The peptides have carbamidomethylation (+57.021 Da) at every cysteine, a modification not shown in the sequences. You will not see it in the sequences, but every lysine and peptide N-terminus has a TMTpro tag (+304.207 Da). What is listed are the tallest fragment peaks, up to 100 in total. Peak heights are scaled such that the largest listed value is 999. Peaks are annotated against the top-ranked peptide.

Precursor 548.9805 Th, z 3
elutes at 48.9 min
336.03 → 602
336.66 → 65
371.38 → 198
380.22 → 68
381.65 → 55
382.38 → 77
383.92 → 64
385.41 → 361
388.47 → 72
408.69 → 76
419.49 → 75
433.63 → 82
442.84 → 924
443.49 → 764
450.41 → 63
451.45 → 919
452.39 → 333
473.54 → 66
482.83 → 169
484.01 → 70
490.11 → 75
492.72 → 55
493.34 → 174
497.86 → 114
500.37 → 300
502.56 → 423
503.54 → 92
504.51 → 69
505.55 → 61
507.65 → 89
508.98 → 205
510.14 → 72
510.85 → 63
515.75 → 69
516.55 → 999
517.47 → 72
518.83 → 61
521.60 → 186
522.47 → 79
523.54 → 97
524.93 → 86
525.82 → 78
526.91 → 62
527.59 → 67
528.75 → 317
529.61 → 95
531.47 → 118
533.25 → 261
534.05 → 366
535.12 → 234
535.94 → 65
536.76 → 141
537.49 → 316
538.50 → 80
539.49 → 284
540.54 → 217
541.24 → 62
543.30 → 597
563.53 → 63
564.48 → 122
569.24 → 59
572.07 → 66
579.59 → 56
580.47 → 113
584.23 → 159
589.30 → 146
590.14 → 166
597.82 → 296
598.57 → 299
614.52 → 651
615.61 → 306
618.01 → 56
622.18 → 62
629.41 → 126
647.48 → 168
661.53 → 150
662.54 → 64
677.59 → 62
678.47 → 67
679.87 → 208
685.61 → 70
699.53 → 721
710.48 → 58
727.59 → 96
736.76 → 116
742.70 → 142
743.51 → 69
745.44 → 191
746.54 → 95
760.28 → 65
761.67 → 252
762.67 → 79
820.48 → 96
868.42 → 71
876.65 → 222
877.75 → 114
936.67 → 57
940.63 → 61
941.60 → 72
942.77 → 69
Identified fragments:
- 451.45: y1
- 614.52: y2
- 761.67: y3
- 876.65: y4
- 336.03: b3++
- 385.41: b4++
- 442.84: b5++
- 516.55: b6++
- 543.30: precursor-H2O+++
- 452.39: y1 M+1
- 615.61: y2 M+1
- 762.67: y3 M+1
- 877.75: y4 M+1
Proposed sequence: LHDVDFYK
Chance of being right: 0.98
Runners-up: n/a
Modified residues: only the fixed ones
Chemical formula: C65[13C]14H119N13[15N]4O20
Monoisotopic mass: 1643.9168 Da
Error: +1.7 ppm
Share of listed intensity explained: 35%
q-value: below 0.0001
From protein: Protein Daple (CCDC88C, Q9P219)
Location: 339-346
Precursor neutral mass: 1643.920 Da

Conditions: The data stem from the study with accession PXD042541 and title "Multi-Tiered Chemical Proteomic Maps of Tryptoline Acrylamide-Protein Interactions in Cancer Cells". In terms of species, the sample is from Homo sapiens. Recorded for this sample: strain: Ramos; material: cells. Digest: trypsin. Spectra were acquired by CID fragmentation. Fragment m/z values are accurate only to about 0.5.